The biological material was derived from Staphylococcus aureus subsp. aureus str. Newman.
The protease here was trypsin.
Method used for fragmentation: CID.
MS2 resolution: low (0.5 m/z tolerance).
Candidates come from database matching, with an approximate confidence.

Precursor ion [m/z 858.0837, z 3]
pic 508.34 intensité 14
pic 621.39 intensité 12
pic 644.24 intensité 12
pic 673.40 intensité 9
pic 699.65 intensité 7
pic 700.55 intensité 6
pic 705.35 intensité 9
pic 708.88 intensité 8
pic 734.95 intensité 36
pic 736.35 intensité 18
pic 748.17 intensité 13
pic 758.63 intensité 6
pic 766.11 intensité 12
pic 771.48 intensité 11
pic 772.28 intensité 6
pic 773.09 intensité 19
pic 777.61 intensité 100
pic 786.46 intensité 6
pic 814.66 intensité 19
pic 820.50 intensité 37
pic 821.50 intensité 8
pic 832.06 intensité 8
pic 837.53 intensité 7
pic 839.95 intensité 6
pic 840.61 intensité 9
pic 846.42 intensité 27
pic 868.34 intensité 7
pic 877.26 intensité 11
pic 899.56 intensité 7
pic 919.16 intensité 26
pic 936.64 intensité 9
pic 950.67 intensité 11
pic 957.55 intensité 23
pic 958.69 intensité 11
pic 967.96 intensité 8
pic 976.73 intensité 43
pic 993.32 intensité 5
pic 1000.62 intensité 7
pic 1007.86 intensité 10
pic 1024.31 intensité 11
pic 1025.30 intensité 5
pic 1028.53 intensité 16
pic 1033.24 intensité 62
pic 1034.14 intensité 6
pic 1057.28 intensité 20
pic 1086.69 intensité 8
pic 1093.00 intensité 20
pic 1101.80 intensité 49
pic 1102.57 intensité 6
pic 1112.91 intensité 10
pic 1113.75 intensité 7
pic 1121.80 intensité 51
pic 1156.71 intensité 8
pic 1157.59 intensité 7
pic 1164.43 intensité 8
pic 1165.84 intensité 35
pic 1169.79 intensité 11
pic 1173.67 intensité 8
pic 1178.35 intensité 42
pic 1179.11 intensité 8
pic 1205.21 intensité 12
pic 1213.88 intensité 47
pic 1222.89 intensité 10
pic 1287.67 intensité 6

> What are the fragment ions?
673.40 y6, 820.50 y7 +F, 957.55 y8 +H, 1086.69 y9 +E, 1173.67 y10 +S, 1287.67 y11 +N, 644.24 y11++, 708.88 y12++ +E, 773.09 y13++ +K, 837.53 y14++ +E, 919.16 y15++ +Y, 976.73 y16++ +D, 1033.24 y17++ +L, 1101.80 y18++ +H, 1165.84 y20++ +GA, 777.61 y20+++, 508.34 b5, 621.39 b6 +L, 736.35 b7 +D, 899.56 b8 +Y, 1028.53 b9 +E, 877.26 b15++, 950.67 b16++ +F, 1007.86 b17++ +N, 1057.28 b18++ +V, 705.35 b18+++, 1121.80 b19++ +E, 748.17 b19+++, 1178.35 b20++ +I, 1213.88 b21++ +A, 734.95 y18+++ or b13-H2O++, 821.50 y7 M+1, 958.69 y8 M+1

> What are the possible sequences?
* LEGAHLDYEKENSEHFNVEIAK, 0.99

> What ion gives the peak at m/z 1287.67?
The peak at m/z 1287.67 is assigned to y11, which represents the last 11 residues (NSEHFNVEIAK), charge 1+.

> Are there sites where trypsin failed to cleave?
After K10; 1 in total.